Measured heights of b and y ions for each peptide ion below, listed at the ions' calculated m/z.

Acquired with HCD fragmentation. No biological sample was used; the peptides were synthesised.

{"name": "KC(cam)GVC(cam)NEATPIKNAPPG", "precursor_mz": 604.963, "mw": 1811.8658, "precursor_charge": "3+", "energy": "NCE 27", "msms": [[173.092, 57, "y2"], [270.145, 100, "y3"], [289.133, 5, "b2"], [341.182, 4, "y4"], [346.154, 2, "b3"], [360.152, 4, "b6++"], [397.232, 73, "y8++"], [424.673, 33, "b7++"], [445.223, 10, "b4"], [447.756, 14, "y9++"], [460.192, 12, "b8++"], [510.716, 23, "b9++"], [559.242, 1, "b10++"], [583.320, 11, "y6"], [604.817, 83, "y12++"], [679.831, 6, "b12++"], [696.404, 7, "y7"], [719.296, 9, "b6"], [736.853, 18, "b13++"], [772.371, 73, "b14++"], [793.457, 86, "y8"], [820.898, 17, "b15++"], [848.339, 17, "b7"], [894.504, 17, "y9"], [919.376, 22, "b8"], [965.541, 4, "y10"], [1020.424, 25, "b9"], [1230.561, 4, "b11"]]}

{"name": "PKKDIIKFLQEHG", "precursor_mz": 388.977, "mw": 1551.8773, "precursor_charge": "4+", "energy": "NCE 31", "msms": [[177.629, 15, "b3++"], [213.098, 100, "y2"], [226.155, 22, "b2"], [235.142, 93, "b4++"], [291.684, 20, "b5++"], [324.208, 7, "b8+++"], [342.141, 34, "y3"], [348.226, 11, "b6++"], [412.274, 15, "b7++"], [429.727, 58, "y7++"], [447.603, 7, "b11+++"], [469.277, 25, "b4"], [470.199, 46, "y4"], [485.808, 29, "b8++"], [485.949, 25, "y12+++"], [486.269, 48, "y8++"], [542.350, 9, "b9++"], [582.361, 20, "b5"], [583.283, 44, "y5"], [600.325, 12, "y10++"], [606.379, 7, "b10++"], [664.372, 16, "y11++"], [695.445, 17, "b6"], [730.352, 70, "y6"], [858.447, 22, "y7"]]}

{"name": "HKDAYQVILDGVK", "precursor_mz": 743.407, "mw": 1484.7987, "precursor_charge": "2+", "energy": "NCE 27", "msms": [[147.113, 18, "y1"], [266.161, 59, "b2"], [303.203, 40, "y3"], [381.188, 14, "b3"], [418.230, 13, "y4"], [452.225, 10, "b4"], [531.314, 19, "y5"], [534.795, 3, "b9++"], [615.289, 5, "b5"], [620.820, 11, "b11++"], [644.398, 5, "y6"], [670.354, 13, "b12++"], [674.877, 60, "y12++"], [842.416, 10, "b7"], [871.525, 12, "y8"], [955.500, 13, "b8"], [1034.588, 16, "y9"], [1068.584, 5, "b9"], [1105.625, 21, "y10"], [1183.611, 25, "b10"], [1220.652, 100, "y11"], [1240.632, 4, "b11"], [1339.700, 12, "b12"], [1348.747, 13, "y12"]]}

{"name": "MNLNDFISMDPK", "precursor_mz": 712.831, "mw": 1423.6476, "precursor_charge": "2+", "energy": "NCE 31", "msms": [[147.113, 8, "y1"], [244.166, 83, "y2"], [246.091, 100, "b2"], [359.175, 16, "b3"], [473.218, 5, "b4"], [490.233, 23, "y4"], [577.265, 50, "y5"], [690.349, 29, "y6"], [837.417, 29, "y7"], [952.444, 33, "y8"], [1066.487, 56, "y9"], [1179.571, 28, "y10"], [1293.614, 7, "y11"]]}

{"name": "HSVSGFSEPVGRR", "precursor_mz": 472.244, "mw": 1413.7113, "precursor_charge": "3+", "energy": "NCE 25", "msms": [[175.119, 3, "y1"], [225.098, 19, "b2"], [292.685, 29, "y5++"], [324.167, 3, "b3"], [388.242, 2, "y3"], [400.722, 1, "y7++"], [468.220, 2, "b5"], [487.310, 1, "y4"], [502.767, 4, "y9++"], [546.283, 20, "y10++"], [584.363, 7, "y5"], [595.817, 53, "y11++"], [615.289, 3, "b6"], [620.807, 3, "b12++"], [639.333, 100, "y12++"], [702.321, 2, "b7"], [831.363, 6, "b8"]]}